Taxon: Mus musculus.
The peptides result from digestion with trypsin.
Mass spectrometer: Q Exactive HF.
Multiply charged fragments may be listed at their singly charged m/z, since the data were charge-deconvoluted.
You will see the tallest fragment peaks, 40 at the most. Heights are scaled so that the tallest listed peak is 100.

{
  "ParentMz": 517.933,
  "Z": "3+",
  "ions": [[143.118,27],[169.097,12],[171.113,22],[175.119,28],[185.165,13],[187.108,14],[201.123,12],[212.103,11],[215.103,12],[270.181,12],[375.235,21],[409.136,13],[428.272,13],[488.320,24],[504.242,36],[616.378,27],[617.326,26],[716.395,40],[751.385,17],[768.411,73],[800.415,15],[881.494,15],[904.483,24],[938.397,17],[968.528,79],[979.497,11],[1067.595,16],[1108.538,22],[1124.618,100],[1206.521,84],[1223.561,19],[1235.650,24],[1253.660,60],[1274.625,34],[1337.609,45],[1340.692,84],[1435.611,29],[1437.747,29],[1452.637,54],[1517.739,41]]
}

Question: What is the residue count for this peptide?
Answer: Residue count: 15.

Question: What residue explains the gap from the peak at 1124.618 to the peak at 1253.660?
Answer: A gap of 129.042 fits glutamate (E), residue mass 129.043.

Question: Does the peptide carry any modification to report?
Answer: No, none.

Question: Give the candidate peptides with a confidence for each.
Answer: NPSEGVSLPAGDRPR (99%)

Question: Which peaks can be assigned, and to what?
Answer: {"y11": 1124.62, "y13": 1340.69, "y9": 968.53, "y7": 768.41, "y12": 1253.66, "y14": 1437.75, "y1": 175.12, "y12-H2O": 1235.65, "y7-NH3": 751.39, "y10": 1067.60, "y8": 881.49, "int. VS": 187.11, "y3": 428.27, "int. SL": 201.12, "int. PA": 169.10, "b2": 212.10}

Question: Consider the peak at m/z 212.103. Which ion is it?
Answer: The ion b2 gives the peak at m/z 212.103; it corresponds to the first 2 residues (NP), charge 1+.

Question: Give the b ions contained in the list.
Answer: b2.

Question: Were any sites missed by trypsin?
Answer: It has none.